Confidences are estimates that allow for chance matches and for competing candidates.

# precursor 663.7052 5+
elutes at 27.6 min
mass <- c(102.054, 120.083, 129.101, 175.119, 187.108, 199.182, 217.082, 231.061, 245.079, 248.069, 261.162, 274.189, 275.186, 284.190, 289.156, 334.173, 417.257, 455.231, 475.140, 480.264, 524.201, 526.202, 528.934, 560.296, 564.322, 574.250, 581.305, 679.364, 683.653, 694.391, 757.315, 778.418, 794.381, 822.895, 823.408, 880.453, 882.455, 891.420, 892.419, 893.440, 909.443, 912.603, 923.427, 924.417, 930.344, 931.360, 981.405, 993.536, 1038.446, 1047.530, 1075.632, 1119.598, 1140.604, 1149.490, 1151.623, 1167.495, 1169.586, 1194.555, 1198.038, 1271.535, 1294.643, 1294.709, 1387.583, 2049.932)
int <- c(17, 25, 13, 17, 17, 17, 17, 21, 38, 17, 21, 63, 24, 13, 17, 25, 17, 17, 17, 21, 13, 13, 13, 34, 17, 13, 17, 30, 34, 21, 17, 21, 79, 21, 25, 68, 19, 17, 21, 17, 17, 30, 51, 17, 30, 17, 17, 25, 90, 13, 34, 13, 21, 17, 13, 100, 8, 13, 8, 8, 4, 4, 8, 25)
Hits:
- FRLFDDEDEVSSTESHADDPLMNFKDVR (0.99)
Modifications: none; Mass error: +1.9 ppm; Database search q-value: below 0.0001; Precursor neutral mass: 3313.490 Da; Residues whose order the peaks leave open: F1-L3, S11-E14, S15-D19, P20-L21, N23-D26
Fragment assignments:
| m/z | ion |
|---|---|
| 175.119 | y1 |
| 274.189 | y2 |
| 778.418 | y6 |
| 455.231 | y7^2 |
| 1119.598 | y9 |
| 560.296 | y9^2 |
| 822.895 | y14^2 |
| 683.653 | y18^3 |
| 417.257 | b3 |
| 564.322 | b4 |
| 679.364 | b5 |
| 794.381 | b6 |
| 923.427 | b7 |
| 1038.446 | b8 |
| 1167.495 | b9 |
| 892.419 | y7-NH3 |
| 1149.490 | b9-H2O |
| 187.108 | internal-VS |
| 217.082 | internal-ES |
| 231.061 | internal-DD |
| 245.079 | internal-DE |
| 261.162 | internal-LF |
| 102.054 | E immonium |
| 120.083 | F immonium |

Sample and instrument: Sample conditions: organism: Schwanniomyces etchellsii; strain: CECT 11406; material: yeast cells. Digestion enzyme: trypsin. Instrument used: TripleTOF 6600+.